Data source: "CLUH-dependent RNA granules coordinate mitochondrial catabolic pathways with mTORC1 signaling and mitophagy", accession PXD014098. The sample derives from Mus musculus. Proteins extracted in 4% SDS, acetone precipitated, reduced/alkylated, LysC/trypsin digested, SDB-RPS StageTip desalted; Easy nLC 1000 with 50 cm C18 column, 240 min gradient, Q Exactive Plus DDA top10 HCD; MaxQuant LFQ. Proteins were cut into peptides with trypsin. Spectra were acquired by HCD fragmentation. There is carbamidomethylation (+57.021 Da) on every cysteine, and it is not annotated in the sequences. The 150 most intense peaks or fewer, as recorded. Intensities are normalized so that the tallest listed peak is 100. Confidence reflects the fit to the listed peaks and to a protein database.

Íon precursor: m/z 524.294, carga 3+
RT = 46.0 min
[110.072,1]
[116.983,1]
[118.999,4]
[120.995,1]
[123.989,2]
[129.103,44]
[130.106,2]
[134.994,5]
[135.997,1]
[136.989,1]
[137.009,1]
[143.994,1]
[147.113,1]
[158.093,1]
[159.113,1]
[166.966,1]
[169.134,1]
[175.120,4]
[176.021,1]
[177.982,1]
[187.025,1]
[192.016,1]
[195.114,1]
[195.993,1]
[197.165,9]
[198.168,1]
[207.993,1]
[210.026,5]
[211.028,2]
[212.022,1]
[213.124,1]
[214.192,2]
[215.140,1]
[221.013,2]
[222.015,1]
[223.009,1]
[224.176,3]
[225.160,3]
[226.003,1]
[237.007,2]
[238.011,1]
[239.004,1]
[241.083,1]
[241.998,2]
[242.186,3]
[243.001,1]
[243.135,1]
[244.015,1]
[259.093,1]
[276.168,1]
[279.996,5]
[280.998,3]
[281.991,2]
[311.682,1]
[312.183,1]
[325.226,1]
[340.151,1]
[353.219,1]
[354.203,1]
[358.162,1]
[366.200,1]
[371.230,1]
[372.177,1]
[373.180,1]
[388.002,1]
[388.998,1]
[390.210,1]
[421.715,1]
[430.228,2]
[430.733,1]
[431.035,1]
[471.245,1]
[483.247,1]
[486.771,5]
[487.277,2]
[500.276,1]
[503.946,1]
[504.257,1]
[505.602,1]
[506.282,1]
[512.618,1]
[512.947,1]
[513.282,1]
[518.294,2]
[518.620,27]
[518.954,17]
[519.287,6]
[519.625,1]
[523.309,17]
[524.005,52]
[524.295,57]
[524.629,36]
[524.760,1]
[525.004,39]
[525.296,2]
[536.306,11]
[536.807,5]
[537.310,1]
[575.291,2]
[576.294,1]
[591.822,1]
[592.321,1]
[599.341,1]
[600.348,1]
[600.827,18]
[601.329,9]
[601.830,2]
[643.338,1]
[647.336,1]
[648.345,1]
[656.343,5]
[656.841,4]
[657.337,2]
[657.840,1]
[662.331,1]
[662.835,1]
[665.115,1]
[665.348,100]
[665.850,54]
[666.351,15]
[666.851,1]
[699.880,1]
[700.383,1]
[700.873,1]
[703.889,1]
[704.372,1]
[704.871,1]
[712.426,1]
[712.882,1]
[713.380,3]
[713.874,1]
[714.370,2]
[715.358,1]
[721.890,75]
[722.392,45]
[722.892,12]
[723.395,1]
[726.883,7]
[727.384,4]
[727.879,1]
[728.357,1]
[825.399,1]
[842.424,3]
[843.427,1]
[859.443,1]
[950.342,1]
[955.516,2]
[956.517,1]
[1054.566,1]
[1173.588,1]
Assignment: KIEEVIQRANNTR
Chance of being right: 99%
Intensity explained: 69%
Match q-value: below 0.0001
Protein's organism: Mus musculus
Measured neutral mass: 1569.860 Da
Assigned peaks: y1-NH3 (158.093); y1 (175.120); a2 (214.192); int(IE-CO) (215.140); b2-H2O (224.176); b2-NH3 (225.160); int(EE-H2O) (241.083); b2 (242.186); int(IE) (243.135); int(EE) (259.093); y2 (276.168); int(EEV-H2O) (340.151); b3-H2O (353.219); b3-NH3 (354.203); int(EEV) (358.162); y6²⁺ (366.200); b3 (371.230); int(IEE) (372.177); int(IEE) isotope (373.180); y3 (390.210); y7-NH3²⁺ (421.715); y7²⁺ (430.228); y7²⁺ isotope (430.733); int(IEEV) (471.245); b4-NH3 (483.247); y8²⁺ (486.771); y8²⁺ isotope (487.277); b4 (500.276); y4 (504.257); p-H2O³⁺ (518.294); p-NH3³⁺ (518.620); p-NH3³⁺ isotope (518.954); p-NH3³⁺ 2nd isotope (519.287); p-NH3³⁺ 3rd isotope (519.625); p³⁺ (524.295); p³⁺ isotope (524.629); y9²⁺ (536.306); y9²⁺ isotope (536.807); y9²⁺ 2nd isotope (537.310); y5 (575.291); y5 isotope (576.294); y10-H2O²⁺ (591.822); y10-H2O²⁺ isotope (592.321); b5 (599.341); b5 isotope (600.348); y10²⁺ (600.827); y10²⁺ isotope (601.329); y10²⁺ 2nd isotope (601.830); y11-H2O²⁺ (656.343); y11-H2O²⁺ isotope (656.841); y11-H2O²⁺ 2nd isotope (657.337); y11-H2O²⁺ 3rd isotope (657.840); y11²⁺ (665.348); y11²⁺ isotope (665.850); y11²⁺ 2nd isotope (666.351); y11²⁺ 3rd isotope (666.851); b6 (712.426); y12-H2O²⁺ (712.882); y6-H2O (713.380); y6-NH3 (714.370); y12²⁺ (721.890); y12²⁺ isotope (722.392); y12²⁺ 2nd isotope (722.892); y12²⁺ 3rd isotope (723.395); y7-NH3 (842.424); y7-NH3 isotope (843.427); y7 (859.443); y8-NH3 (955.516); y8-NH3 isotope (956.517)